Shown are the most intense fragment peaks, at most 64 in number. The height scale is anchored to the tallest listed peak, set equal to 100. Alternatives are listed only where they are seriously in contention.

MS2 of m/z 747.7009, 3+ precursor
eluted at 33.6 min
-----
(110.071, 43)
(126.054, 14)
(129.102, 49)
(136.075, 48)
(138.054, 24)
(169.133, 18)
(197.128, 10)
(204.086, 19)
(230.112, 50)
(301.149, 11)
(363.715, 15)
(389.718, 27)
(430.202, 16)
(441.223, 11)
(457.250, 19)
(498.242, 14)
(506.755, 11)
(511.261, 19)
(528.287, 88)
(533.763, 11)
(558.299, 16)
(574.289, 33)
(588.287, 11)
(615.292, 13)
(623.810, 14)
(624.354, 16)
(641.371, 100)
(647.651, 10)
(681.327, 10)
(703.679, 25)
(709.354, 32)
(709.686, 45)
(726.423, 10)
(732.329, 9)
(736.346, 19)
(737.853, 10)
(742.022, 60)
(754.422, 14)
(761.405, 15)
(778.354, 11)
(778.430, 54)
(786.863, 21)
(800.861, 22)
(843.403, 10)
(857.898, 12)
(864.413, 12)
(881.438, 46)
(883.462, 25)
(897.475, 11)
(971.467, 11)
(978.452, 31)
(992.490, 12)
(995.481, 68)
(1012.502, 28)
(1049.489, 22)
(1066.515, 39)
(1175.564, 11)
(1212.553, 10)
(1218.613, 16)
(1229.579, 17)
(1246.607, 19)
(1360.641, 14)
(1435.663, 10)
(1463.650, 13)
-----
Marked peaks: 230.112 = y2 | 301.149 = y3 | 457.250 = y4 | 528.287 = y5 | 641.371 = y6 | 778.430 = y7 | 389.718 = y7 2+ | 881.438 = y8 | 441.223 = y8 2+ | 995.481 = y9 | 498.242 = y9 2+ | 1066.515 = y10 | 533.763 = y10 2+ | 1229.579 = y11 | 615.292 = y11 2+ | 709.354 = y19 3+ | 430.202 = b4 | 558.299 = b5 | 754.422 = b7 | 883.462 = b8 | 1012.502 = b9 | 506.755 = b9 2+ | 1175.564 = b10 | 588.287 = b10 2+ | 1246.607 = b11 | 623.810 = b11 2+ | 1360.641 = b12 | 1463.650 = b13 | 732.329 = b13 2+ | 800.861 = b14 2+ | 511.261 = y5-NH3 | 761.405 = y7-NH3 | 864.413 = y8-NH3 | 978.452 = y9-NH3 | 1049.489 = y10-NH3 | 1212.553 = y11-NH3 | 726.423 = a7 | 1218.613 = a11 | 1435.663 = a13 | 742.022 = p-NH3 3+ | 169.133 = int(PV-CO) | 197.128 = int(PV) | 110.071 = imm H | 136.075 = imm Y | 709.686 = y19 3+ M+1
Suggested sequence: DGTRKPVEEYANCHLARAPN (confidence 99%)
Mods: none; Formula: C94H149N31O31S; Calculated mass: 2240.0756 Da; Error: +2.3 ppm; Share of listed intensity explained: 78%; Backbone bonds with an ion: 15 of 19; Protein's organism: Homo sapiens; Observed mass: 2240.081 Da; Order not fixed by the main ion series: G2-R4, P6-V7, P19-N20

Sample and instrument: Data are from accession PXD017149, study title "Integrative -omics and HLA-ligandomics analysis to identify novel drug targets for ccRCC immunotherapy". The analysed material came from Homo sapiens. Conditions of this sample: material: tumor tissue; clinical group: clear cell renal cell carcinoma; extract: HLA class II peptides (Tü39 and L243 immunoprecipitation). The peptides were analyzed without enzymatic digestion. Instrument = LTQ Orbitrap; fragmentation = HCD.